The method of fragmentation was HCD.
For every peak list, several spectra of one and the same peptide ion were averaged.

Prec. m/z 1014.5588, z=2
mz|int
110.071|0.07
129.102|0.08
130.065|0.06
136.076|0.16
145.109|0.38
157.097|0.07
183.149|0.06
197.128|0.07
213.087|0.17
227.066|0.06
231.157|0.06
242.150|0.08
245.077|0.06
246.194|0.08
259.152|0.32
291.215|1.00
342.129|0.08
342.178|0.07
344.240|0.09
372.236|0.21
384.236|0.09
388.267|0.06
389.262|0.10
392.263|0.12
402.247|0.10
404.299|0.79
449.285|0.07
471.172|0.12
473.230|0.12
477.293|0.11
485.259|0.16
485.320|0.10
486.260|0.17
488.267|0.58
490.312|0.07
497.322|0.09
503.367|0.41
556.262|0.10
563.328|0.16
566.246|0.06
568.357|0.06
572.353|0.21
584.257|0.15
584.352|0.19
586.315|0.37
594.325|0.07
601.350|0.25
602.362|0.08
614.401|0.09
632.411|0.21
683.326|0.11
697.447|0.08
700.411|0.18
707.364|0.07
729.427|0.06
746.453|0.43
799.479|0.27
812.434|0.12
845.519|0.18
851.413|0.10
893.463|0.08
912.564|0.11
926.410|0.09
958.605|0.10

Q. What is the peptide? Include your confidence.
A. (itraq4)-NIDLPDEELVNEVIK(itraq4)
ID confidence: 0.99

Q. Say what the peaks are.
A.
- 291.215: y1 +K(itraq4)
- 404.299: y2 +I
- 503.367: y3 +V
- 632.411: y4 +E
- 746.453: y5 +N
- 845.519: y6 +V
- 958.605: y7 +L
- 259.152: b1 +(itraq4)-N
- 372.236: b2 +I
- 812.434: b6
- 614.401: y4-18
- 729.427: y5-17
- 231.157: a1
- 344.240: a2
- 342.129: int(PDE)
- 471.172: int(PDEE)
- 584.257: int(PDEEL)
- 683.326: int(PDEELV)
- 145.109: whole tag

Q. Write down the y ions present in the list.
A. y1, y2, y3, y4, y5, y6 and y7.

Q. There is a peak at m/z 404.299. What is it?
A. m/z 404.299 is due to y2, that is, the last 2 residues (IK), charge 1+.

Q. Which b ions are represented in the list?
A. b1, b2 and b6.